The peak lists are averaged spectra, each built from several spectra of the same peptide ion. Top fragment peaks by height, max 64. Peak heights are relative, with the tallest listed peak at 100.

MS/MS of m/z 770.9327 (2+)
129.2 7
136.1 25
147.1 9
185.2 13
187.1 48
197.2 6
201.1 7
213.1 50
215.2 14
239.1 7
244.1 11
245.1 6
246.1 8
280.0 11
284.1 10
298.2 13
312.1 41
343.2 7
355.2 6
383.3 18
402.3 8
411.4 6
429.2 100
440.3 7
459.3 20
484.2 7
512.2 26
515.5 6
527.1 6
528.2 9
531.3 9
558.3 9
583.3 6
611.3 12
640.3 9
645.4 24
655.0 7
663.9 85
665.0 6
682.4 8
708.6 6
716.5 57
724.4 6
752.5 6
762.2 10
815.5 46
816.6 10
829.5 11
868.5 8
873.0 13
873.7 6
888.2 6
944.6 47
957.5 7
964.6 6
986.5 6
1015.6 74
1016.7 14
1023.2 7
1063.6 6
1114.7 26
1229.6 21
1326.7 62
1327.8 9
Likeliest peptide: TIPDVAEVASVGGVVK
Probability: 0.99
Chemical formula: C68H117N17O23; Share of listed intensity explained: 59%; Source protein: Cation efflux system protein CusA (cusA, P38054); Protein positions: 170-185; Species: Escherichia coli; Stretches of unproven order: T1-I2, G13-V14
Identified fragments: {"y1 +K": 147.1, "y2 +V": 246.1, "y4 +GV": 402.3, "y5 +G": 459.3, "y6 +V": 558.3, "y7 +S": 645.4, "y8 +A": 716.5, "y9 +V": 815.5, "y10 +E": 944.6, "y11 +A": 1015.6, "y12 +V": 1114.7, "y13 +D": 1229.6, "y14 +P": 1326.7, "y14^2": 663.9, "b2 +TI": 215.2, "b3 +P": 312.1, "y1-18": 129.2, "y14-18^2": 655.0, "b2-18": 197.2, "a2": 187.1, "a3": 284.1, "a9": 868.5, "precursor-18^2": 762.2, "y9 isotope": 816.6, "y11 isotope": 1016.7, "y14 isotope": 1327.8}

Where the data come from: Species of origin: Escherichia coli. Tandem mass spectra were obtained by HCD. Low-resolution MS/MS; allow 0.5 m/z on fragment masses.